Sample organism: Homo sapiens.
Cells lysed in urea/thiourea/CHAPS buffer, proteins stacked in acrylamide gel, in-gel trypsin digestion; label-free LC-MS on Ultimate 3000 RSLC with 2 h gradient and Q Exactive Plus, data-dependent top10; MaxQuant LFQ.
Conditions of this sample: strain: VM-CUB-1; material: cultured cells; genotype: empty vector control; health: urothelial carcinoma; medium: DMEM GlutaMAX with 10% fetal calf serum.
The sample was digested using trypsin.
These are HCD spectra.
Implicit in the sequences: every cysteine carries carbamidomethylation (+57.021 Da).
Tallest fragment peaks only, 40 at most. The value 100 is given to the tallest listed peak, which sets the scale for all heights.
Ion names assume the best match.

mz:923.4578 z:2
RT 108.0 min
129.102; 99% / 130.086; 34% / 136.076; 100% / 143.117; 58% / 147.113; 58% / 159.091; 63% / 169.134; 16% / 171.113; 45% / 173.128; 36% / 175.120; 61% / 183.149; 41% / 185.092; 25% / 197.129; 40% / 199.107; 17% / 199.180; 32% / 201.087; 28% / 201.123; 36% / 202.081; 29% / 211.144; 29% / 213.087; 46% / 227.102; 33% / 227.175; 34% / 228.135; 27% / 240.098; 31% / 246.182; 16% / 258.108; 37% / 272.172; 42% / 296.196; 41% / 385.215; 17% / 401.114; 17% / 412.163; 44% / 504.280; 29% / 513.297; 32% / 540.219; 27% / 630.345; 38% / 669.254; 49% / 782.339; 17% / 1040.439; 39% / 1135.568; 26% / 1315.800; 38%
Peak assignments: y1 +K 147.113, y2 +V 246.182, b3 +[Gln->pyro-Glu]-QYH 412.163, b4 +Q 540.219, b5 +E 669.254, b6 +I 782.339, b8 +EE 1040.439, y1-H2O 129.102, y1-NH3 130.086, imm. Y 136.076
Peptide call: [Gln->pyro-Glu]-QYHQEIEEFVSNLVK
Estimated confidence: very high
PTMs: cyclisation to pyroglutamate on the N-terminus
Molecular formula: C84H124N20O27
Monoisotopic mass: 1844.8945 Da
Precursor mass error: +3.6 ppm
Share of listed intensity explained: 32%
Backbone bonds with an ion: 7 of 14
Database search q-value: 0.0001
From protein: Zinc finger CCHC domain-containing protein 8 (ZCCHC8, Q6NZY4)